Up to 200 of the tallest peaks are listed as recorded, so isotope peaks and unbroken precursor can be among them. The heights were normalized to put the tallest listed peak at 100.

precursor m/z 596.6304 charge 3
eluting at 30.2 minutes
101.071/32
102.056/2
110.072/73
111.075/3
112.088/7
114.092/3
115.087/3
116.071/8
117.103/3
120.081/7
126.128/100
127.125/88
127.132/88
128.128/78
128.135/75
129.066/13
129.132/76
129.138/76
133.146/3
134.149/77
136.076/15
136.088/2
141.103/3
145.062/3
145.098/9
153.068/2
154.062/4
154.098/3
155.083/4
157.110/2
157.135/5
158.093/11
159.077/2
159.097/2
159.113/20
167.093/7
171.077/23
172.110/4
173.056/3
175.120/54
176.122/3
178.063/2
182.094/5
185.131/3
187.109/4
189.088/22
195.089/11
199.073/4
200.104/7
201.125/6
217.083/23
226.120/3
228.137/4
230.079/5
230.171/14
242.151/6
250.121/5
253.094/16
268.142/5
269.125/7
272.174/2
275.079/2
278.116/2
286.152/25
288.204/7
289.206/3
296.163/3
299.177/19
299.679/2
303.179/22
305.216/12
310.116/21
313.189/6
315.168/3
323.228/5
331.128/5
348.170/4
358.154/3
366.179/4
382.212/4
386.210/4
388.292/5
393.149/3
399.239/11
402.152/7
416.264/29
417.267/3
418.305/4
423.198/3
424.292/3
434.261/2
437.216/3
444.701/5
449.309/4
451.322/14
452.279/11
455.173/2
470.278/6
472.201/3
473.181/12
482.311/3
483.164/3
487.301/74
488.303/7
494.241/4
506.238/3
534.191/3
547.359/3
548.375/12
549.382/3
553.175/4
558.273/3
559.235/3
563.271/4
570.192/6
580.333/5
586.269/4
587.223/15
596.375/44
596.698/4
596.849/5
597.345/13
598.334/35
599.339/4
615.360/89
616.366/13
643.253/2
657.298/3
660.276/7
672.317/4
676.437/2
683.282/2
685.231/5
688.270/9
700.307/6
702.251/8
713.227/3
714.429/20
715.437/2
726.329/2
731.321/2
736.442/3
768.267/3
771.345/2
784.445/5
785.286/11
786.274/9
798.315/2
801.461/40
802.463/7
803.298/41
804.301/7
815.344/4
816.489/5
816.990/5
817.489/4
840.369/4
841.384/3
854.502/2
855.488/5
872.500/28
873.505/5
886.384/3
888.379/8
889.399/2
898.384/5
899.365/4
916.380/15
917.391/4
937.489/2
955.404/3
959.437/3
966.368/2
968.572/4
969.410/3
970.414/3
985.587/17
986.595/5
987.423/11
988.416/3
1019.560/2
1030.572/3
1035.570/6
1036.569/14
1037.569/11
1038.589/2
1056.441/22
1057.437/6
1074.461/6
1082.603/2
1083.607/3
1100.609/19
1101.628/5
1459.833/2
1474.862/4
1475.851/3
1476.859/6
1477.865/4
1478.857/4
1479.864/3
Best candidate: TDNYGHDLASVQALQR
Estimated probability: 99%
Monoisotopic mass: 1786.8598 Da
Explained intensity: 46%
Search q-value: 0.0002
Protein match: Spectrin alpha chain, non-erythrocytic 1 (Sptan1, P16546)
Peptide ends: one end was not made by the enzyme
Peaks accounted for: {"615.360": "y5", "487.301": "y4", "110.072": "H immonium", "175.120": "y1", "803.298": "b7", "801.461": "y7", "598.334": "y5-NH3", "101.071": "Q immonium", "416.264": "y3", "872.500": "y8", "286.152": "y2-NH3", "217.083": "b2", "303.179": "y2", "1056.441": "b10-H2O", "189.088": "a2", "310.116": "GHD internal", "714.429": "y6", "159.113": "SV-CO internal", "1100.609": "y10", "985.587": "y9", "253.094": "HD internal", "136.076": "Y immonium", "916.380": "b8", "616.366": "y5 iso1", "473.181": "YGHD internal", "785.286": "b7-H2O", "195.089": "GH internal", "987.423": "b9", "399.239": "y3-NH3", "158.093": "y1-NH3", "786.274": "b7-NH3", "688.270": "b6", "802.463": "y7 iso1", "660.276": "a6", "804.301": "b7 iso1", "488.303": "y4 iso1", "200.104": "QA internal", "112.088": "R-NH3 immonium", "167.093": "GH-CO internal", "402.152": "b7 2+", "242.151": "LQ internal", "313.189": "QAL internal", "470.278": "y4-NH3", "1057.437": "b10-H2O iso1", "1074.461": "b10", "157.135": "LA-CO internal", "331.128": "b3", "250.121": "NY-CO internal", "873.505": "y8 iso1", "230.079": "DN internal", "986.595": "y9 iso1", "599.339": "y5-NH3 iso1", "366.179": "HDL internal", "187.109": "SV internal", "899.365": "b8-NH3", "172.110": "QA-CO internal", "228.137": "VQ internal", "917.391": "b8 iso1", "199.073": "b2-H2O", "970.414": "b9-H2O iso1", "393.149": "b7-H2O 2+", "423.198": "GHDL internal", "315.168": "SVQ internal", "437.216": "HDLA internal", "111.075": "H immonium iso1", "358.154": "YGH internal", "176.122": "y1 iso1", "1083.607": "y10-H2O iso1", "969.410": "b9-H2O", "185.131": "LA internal", "534.191": "b5-NH3", "417.267": "y3 iso1", "715.437": "y6 iso1", "159.097": "y1-NH3 iso1", "159.077": "AS internal", "1082.603": "y10-H2O", "157.110": "y1-H2O", "278.116": "NY internal"}

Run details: Taxon: Mus musculus. Sample conditions: material: medial prefrontal cortex. Digestion enzyme: trypsin. The instrument in this experiment was Orbitrap Fusion Lumos.